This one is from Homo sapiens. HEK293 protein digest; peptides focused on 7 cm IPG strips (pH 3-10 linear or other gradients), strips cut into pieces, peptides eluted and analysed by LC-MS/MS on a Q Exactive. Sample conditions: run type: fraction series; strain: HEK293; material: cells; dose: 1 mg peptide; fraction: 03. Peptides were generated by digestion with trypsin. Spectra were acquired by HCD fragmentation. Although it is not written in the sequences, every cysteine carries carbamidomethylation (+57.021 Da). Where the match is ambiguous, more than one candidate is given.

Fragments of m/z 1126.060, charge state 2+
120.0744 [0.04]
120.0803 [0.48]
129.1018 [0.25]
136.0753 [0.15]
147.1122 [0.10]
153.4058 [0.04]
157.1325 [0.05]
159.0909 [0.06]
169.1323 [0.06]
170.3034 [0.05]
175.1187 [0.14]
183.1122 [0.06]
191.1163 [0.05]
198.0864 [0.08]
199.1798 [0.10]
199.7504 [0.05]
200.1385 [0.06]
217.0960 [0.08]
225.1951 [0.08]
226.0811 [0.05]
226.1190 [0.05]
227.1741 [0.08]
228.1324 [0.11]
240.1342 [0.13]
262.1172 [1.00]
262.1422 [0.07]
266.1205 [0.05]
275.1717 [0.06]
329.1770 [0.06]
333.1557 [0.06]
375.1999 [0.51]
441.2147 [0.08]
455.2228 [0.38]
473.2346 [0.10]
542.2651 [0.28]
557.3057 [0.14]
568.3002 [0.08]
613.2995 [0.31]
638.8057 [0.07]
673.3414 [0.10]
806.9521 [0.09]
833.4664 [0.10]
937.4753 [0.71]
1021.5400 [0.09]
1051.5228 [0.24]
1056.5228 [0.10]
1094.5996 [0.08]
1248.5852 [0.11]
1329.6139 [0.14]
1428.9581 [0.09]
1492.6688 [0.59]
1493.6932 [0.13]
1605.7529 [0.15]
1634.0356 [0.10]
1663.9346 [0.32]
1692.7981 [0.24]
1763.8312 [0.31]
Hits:
1. FNIIASLYDYNPNLATYMK: 90%
Modifications: none | Monoisotopic mass: 2250.1031 Da | Backbone bonds with an ion: 13 of 18 | Order taken from the database: F1-N2, D9-Y10, P12-L14, Y17-M18
Marked peaks: 120.0803 -> F immonium, 129.1018 -> y(1)-H2O, 136.0753 -> Y immonium, 147.1122 -> y(1), 199.1798 -> int(II-CO), 200.1385 -> int(NI-CO), 227.1741 -> int(II), 228.1324 -> int(NI), 262.1172 -> b(2), 375.1999 -> b(3), 441.2147 -> y(3), 542.2651 -> y(4), 613.2995 -> y(5), 937.4753 -> y(8), 1051.5228 -> y(9), 1329.6139 -> y(11), 1492.6688 -> y(12), 1605.7529 -> y(13), 1692.7981 -> y(14), 1763.8312 -> y(15)